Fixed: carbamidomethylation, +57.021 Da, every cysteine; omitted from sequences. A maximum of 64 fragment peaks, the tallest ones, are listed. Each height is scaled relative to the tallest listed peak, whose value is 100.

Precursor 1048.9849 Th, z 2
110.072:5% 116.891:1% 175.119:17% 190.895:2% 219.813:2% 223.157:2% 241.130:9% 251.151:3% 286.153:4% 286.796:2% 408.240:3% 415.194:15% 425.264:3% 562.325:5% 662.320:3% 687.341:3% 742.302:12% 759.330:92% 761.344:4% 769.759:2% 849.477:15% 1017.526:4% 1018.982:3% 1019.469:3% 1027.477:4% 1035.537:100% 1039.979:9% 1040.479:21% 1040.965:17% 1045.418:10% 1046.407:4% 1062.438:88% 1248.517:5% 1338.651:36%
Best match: REEQTDTSDGESVTHHIR (90%)
PTMs: none; Calculated monoisotopic mass: 2095.9519 Da; Order taken from the database: R1-E2, Q4-D6, T7-D9, G10-E11, S12-T14, H16-I17
Assignments:
110.072:5%(imm H) 116.891:1%(unassigned) 175.119:17%(y1+) 190.895:2%(unassigned) 219.813:2%(unassigned) 223.157:2%(internal HI-CO) 241.130:9%(unassigned) 251.151:3%(internal HI) 286.153:4%(b2+) 286.796:2%(unassigned) 408.240:3%(y3-NH3+) 415.194:15%(b3+) 425.264:3%(y3+) 562.325:5%(y4+) 662.320:3%(unassigned) 687.341:3%(unassigned) 742.302:12%(b6-NH3+) 759.330:92%(b6+) 761.344:4%(unassigned) 769.759:2%(unassigned) 849.477:15%(y7+) 1017.526:4%(y9-H2O+) 1018.982:3%(unassigned) 1019.469:3%(unassigned) 1027.477:4%(unassigned) 1035.537:100%(y9+) 1039.979:9%(precursor-H2O++) 1040.479:21%(precursor-NH3++) 1040.965:17%(unassigned) 1045.418:10%(b9-NH3+) 1046.407:4%(unassigned) 1062.438:88%(b9+) 1248.517:5%(b11+) 1338.651:36%(y12+)

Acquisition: The sample was obtained from Homo sapiens. The enzyme used for digestion was trypsin. Fragmentation mode: HCD.